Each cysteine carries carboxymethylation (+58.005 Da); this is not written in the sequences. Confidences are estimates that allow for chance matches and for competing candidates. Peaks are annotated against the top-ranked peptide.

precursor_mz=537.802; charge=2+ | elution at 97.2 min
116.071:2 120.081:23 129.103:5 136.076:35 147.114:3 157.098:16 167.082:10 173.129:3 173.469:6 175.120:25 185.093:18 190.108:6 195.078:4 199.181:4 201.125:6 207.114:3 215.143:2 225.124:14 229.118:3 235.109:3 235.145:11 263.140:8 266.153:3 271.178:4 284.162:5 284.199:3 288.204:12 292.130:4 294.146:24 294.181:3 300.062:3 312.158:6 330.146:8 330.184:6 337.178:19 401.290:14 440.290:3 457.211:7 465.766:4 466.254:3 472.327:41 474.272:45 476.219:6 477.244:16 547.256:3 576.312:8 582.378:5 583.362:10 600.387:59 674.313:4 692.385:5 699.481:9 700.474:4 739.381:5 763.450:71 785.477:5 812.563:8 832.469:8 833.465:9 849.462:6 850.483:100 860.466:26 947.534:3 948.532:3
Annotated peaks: imm(Y) (136.076), int. PS-CO (157.098), int. PS-H2O (167.082), y1 (175.120), int. PS (185.093), b2-H2O (207.114), b2 (225.124), y2-NH3 (271.178), a3 (284.162), y2 (288.204), int. YQ (292.130), b3-H2O (294.146), b3 (312.158), y3 (401.290), b4-H2O (457.211), y4 (472.327), y8++ (474.272), int. PSYQ (476.219), int. PSYQA (547.256), y5-NH3 (583.362), y5 (600.387), b6 (674.313), y6 (763.450), y7-H2O (832.469), y7 (850.483), y8 (947.534), y8 M+1 (948.532)
Likeliest peptide: [Formyl]-VPSYQALLR, fairly high, 90%
Modifications: formylation on the N-terminus
Elemental formula: C49H79N13O14
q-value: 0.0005
Measured neutral mass: 1073.589 Da
Order not shown by the fragments: none

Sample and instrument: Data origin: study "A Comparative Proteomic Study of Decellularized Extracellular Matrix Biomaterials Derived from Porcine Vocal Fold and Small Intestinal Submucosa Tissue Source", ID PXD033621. In terms of species, the sample is from Sus scrofa. Recorded for this sample: material: vocal fold; treatment: decellularized. The digesting enzyme was trypsin. Spectrometer: Orbitrap Fusion.